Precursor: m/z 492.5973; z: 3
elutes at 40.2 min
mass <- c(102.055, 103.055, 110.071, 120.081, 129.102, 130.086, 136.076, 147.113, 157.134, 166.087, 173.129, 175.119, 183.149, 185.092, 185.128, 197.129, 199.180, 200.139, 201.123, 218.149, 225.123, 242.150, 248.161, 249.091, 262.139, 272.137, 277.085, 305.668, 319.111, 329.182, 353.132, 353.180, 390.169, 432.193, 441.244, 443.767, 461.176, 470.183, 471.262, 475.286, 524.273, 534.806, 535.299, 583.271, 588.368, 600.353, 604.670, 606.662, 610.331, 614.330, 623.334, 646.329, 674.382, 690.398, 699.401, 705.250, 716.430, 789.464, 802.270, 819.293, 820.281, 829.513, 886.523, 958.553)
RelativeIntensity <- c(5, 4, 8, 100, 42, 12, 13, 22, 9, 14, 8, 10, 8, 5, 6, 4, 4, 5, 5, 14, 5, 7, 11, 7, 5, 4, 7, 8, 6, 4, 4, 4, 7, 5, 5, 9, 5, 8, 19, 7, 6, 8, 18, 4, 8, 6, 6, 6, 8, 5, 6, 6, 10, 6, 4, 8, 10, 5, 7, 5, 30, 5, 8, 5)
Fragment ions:
- y(1) +K, 147.11
- y(2) +A, 218.15
- y(4) +KE, 475.29
- y(5) +L, 588.37
- y(6) +Q, 716.43
- y(7) +I, 829.51
- y(8) +E, 958.55
- y(10)^2 +LQ, 600.35
- b(2) +M[Oxidation]E, 277.09
- b(3) +L, 390.17
- y(1)-H2O, 129.10
- y(1)-NH3, 130.09
- y(2)-H2O, 200.14
- y(2)-NH3, 201.12
- y(3)-H2O, 329.18
- y(6)-NH3, 699.40
- y(9)-H2O^2, 534.81
- y(9)-NH3^2, 535.30
- b(5)-CH4SO, 583.27
- a(2), 249.09
- precursor-CH4SO^3, 471.26
- imm E, 102.06
What it could be:
#1 M[Oxidation]ELQEIQLKEAK (confidence 50%)
#2 M[Oxidation]EIQEIQLKEAK (confidence 50%)
Leucine and isoleucine cannot be told apart here.
Neutral mass: 1474.770 Da

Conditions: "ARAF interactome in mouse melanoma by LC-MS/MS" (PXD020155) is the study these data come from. Derived from Mus musculus. The study asks which proteins bind ARAF in NRAS-mutated mouse melanoma cells. Endogenous ARAF was immunoprecipitated from ARAF-only cells (BRAF and CRAF double knockout, 5 replicates) and from control cells with shRNA knockdown of ARAF (4 replicates). The immune complexes were compared by label-free quantitative LC-MS/MS. NP40 lysis; anti-ARAF immunoprecipitation with protein-A magnetic beads; on-bead trypsin/LysC digestion; C18 StageTip desalting; nanoLC on a 50 cm C18 column; Q Exactive HF-X, data-dependent top-20 HCD, label-free. Protein cleavage by trypsin. Fragmentation: HCD; instrument: Q Exactive HF-X.